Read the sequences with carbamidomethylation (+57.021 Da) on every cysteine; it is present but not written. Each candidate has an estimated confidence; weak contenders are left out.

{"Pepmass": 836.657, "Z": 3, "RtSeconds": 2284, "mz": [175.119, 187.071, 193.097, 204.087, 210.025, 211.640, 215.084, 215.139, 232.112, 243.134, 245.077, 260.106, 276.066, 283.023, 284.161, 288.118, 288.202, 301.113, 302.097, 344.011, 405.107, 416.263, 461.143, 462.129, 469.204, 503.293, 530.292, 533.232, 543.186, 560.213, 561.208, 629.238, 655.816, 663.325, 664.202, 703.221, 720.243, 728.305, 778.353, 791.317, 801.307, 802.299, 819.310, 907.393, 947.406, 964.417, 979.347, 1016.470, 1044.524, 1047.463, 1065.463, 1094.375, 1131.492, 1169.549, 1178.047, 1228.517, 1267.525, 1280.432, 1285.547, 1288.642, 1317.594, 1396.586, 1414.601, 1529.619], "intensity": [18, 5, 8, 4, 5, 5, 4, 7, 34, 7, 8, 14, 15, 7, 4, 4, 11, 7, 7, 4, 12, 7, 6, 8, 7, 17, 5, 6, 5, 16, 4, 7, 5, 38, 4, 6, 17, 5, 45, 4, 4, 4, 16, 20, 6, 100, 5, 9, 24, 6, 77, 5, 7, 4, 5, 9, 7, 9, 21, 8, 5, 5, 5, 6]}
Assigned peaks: y8 964.417, y9 1065.463, y6 778.353, y5 663.325, a2 232.112, y11 1285.547, y7 907.393, y1 175.119, y4 503.293, b6 720.243, b7 819.310, b5 560.213, internal CD 276.066, b2 260.106, internal CDE 405.107, y2 288.202, b11 1280.432, y10 1228.517, internal DE 245.077, internal CDEG 462.129, internal DEG 302.097, y3 416.263, internal N(+0.98)GQ 301.113, y11-H2O 1267.525, internal N(+0.98)GQC 461.143, y9-H2O 1047.463, b6-NH3 703.221, y9++ 533.232, y13 1529.619, internal EG 187.071, b8 979.347, y12 1414.601, b5-NH3 543.186, y12-H2O 1396.586, b9 1094.375, internal TGE 288.118, b7-H2O 801.307, a7 791.317
First choice: CVN(+0.98)GQCVCDEGYTGEDCSQLR (confidence 95%)
Theoretical neutral mass: 2506.9458 Da | Explained intensity: 79% | Bonds covered: 17 of 20 | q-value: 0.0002 | Source protein: Tenascin (TNC, P24821) | Position in protein: 418-438 | Organism: Homo sapiens | Neutral mass: 2506.949 Da

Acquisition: The sample originates from Homo sapiens. Leaflets washed, sequential 0.5 M NaCl then 4 M GuHCl extraction; deglycosylation with PNGase F in H2 18O, reduction, alkylation, trypsin digestion, C18 cleanup; nanoLC-MS/MS data-dependent acquisition on Q Exactive HF. Sample details: material: aortic valve leaflet; extract: 4 M guanidine hydrochloride extract (core matrisome), deglycosylated. Proteolysis: trypsin. Instrument: Q Exactive HF (fragmentation by HCD).